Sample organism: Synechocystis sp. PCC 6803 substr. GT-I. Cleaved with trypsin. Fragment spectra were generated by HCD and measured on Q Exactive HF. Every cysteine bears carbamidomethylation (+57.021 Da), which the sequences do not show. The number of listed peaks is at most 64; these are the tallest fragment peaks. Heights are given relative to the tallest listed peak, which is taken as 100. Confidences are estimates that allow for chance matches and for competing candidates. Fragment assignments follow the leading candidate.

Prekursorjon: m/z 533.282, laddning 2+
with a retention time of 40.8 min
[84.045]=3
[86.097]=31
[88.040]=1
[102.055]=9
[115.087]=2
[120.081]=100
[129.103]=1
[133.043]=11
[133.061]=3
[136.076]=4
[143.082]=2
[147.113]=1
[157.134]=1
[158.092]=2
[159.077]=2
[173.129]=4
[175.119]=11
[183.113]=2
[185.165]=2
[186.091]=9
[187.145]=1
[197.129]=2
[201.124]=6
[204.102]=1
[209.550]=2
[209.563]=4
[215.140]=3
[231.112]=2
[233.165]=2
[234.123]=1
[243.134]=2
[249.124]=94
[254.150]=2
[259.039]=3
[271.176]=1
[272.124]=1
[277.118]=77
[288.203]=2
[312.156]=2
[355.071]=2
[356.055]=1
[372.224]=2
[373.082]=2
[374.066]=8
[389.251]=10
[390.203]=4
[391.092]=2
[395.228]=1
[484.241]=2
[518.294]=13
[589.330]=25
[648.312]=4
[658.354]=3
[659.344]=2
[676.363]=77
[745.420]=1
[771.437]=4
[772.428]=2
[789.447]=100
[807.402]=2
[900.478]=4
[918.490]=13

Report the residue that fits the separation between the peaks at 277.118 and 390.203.
The interval measures 113.085 and matches leucine or isoleucine (L/I), residue mass 113.084.

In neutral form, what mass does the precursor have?
From (m/z − 1.00728) × 2 we get 1064.549 Da.

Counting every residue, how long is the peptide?
Its length is 9 residues.

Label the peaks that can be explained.
175.12 is y1, 288.20 is y2, 389.25 is y3, 518.29 is y4, 589.33 is y5, 676.36 is y6, 789.45 is y7, 395.23 is y7++, 918.49 is y8, 277.12 is b2, 390.20 is b3, 158.09 is y1-NH3, 271.18 is y2-NH3, 372.22 is y3-NH3, 658.35 is y6-H2O, 771.44 is y7-H2O, 772.43 is y7-NH3, 900.48 is y8-H2O, 249.12 is a2, 159.08 is SA internal, 173.13 is LS-CO internal, 183.11 is LS-H2O internal, 187.15 is TL-CO internal, 197.13 is TL-H2O internal, 201.12 is LS internal, 215.14 is TL internal, 243.13 is EL internal, 84.05 is E-H2O immonium, 86.10 is L/I immonium, 102.06 is E immonium, 120.08 is F immonium

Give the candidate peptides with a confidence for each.
FELSAETLR
Confidence: very high
Not ruled out: n/a

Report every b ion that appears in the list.
b2 and b3.